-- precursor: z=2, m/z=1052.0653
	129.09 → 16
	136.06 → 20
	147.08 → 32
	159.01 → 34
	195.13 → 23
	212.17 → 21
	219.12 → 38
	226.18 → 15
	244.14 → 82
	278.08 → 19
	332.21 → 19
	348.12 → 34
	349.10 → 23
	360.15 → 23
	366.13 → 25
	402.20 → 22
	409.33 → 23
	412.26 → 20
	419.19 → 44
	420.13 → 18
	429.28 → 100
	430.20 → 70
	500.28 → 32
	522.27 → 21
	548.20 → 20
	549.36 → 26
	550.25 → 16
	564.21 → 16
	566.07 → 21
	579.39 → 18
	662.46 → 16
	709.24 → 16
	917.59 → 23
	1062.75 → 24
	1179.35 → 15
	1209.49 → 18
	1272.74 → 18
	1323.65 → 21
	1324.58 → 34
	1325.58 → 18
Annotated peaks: y1 (147.08), y2 (244.14), b2 (195.13), b4 (409.33), b5 (522.27), b6 (579.39), b10 (917.59), b13 (1272.74), y1-H2O (129.09), y2-H2O (226.18), y3-H2O (412.26), immonium W (159.01)
ID: HGLTLGGPIAIEIGNTEWPK [90%]
Precursor mass error: +0.0 ppm
Intensity explained: 30%
Precursor neutral mass: 2102.116 Da

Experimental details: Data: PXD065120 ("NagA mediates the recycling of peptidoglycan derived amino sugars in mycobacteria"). Source organism: Mycolicibacterium smegmatis. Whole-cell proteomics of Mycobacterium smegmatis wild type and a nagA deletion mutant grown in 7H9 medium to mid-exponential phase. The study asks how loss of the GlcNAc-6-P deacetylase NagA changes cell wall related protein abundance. Sample conditions: material: whole cells; medium: Middlebrook 7H9; time: mid-exponential phase (OD600 0.8); genotype: nagA deletion mutant. The enzyme used for digestion was trypsin. Run on Orbitrap Fusion. Fragment masses are of low resolution, good to about 0.5 m/z.